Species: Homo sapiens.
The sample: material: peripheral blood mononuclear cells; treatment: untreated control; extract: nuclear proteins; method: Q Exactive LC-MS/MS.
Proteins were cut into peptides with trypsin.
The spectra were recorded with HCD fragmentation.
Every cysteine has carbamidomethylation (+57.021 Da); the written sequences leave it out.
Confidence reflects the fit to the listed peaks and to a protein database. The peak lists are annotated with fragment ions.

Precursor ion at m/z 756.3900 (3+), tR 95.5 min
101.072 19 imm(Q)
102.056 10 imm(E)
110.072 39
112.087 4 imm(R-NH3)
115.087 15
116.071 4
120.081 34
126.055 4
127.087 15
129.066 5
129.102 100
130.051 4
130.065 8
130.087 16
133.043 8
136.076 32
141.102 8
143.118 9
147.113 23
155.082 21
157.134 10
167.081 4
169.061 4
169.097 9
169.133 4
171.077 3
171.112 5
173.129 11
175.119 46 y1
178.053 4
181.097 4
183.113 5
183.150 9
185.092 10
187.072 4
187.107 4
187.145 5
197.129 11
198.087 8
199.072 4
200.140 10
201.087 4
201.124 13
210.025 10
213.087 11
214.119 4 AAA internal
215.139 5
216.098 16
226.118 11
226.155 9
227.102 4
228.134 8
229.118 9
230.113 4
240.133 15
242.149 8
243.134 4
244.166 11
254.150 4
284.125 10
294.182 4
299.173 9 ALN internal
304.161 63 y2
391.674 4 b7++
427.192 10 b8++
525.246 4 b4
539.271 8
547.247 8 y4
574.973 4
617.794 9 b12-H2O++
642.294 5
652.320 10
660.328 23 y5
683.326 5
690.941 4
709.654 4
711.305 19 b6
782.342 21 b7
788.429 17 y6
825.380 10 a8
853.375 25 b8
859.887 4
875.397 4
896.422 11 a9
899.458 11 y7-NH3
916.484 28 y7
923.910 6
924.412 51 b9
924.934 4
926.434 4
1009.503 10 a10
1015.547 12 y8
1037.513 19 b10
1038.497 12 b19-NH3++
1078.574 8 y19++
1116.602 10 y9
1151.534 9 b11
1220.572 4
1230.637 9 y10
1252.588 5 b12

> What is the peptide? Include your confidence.
(-17.03)-QRQEGEAAALNTVQKLQDER - 90%

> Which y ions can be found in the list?
y1, y2, y4, y5, y6, y7, y8, y9, y10 and y19.

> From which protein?
Rootletin (CROCC, Q5TZA2), residues 1821 to 1840.

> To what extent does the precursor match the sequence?
Calculated m/z 756.3840 implies an error of +7.9 ppm.